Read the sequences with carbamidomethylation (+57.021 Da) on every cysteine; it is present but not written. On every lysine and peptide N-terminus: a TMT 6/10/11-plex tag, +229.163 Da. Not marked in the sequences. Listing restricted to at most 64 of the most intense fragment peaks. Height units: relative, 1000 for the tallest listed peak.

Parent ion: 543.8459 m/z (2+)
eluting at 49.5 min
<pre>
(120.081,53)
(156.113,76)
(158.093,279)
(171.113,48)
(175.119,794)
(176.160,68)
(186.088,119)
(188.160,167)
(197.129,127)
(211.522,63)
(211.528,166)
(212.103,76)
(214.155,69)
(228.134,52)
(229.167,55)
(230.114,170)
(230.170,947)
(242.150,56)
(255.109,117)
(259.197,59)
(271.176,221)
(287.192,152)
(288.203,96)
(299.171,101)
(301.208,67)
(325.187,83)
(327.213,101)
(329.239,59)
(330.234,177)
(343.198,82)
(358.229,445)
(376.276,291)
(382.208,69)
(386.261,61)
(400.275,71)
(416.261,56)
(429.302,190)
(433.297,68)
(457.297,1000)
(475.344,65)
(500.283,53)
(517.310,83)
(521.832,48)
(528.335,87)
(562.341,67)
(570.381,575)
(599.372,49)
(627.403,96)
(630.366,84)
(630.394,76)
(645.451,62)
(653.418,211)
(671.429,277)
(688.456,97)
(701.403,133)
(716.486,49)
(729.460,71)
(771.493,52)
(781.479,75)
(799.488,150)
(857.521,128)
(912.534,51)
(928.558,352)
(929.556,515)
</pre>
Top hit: GAVITQIR
P(correct): 99%
PTMs: only the fixed ones; Molecular formula: C45[13C]4H88N13[15N]O13; Precursor error: +1.2 ppm; Explained intensity: 63%; Bonds covered: 7 of 7; Order not shown by the fragments: none
Assigned peaks:
ion	m/z
b3	457.297
intact tag	230.170
y1	175.119
b4	570.381
b2	358.229
y1-NH3	158.093
b5	671.429
y2-NH3	271.176
b5-H2O	653.418
a3	429.302
a2	330.234
int(TQ)	230.114
b1	287.192
b6	799.488
y2	288.203
y4	517.310
int(ITQ-H2O)	325.187
int(ITQ)	343.198
y5	630.394
int(TQ-H2O)	212.103
b6-H2O	781.479
y6	729.460
int(QI-CO)	214.155
a1	259.197
y3	416.261
int(QI)	242.150
y4-NH3	500.283
a6	771.493
int(AV)	171.113

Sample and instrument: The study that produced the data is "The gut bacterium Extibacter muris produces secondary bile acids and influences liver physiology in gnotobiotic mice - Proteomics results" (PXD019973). The specimen is from Mus musculus. The protease here was trypsin. Data were collected on Q Exactive HF.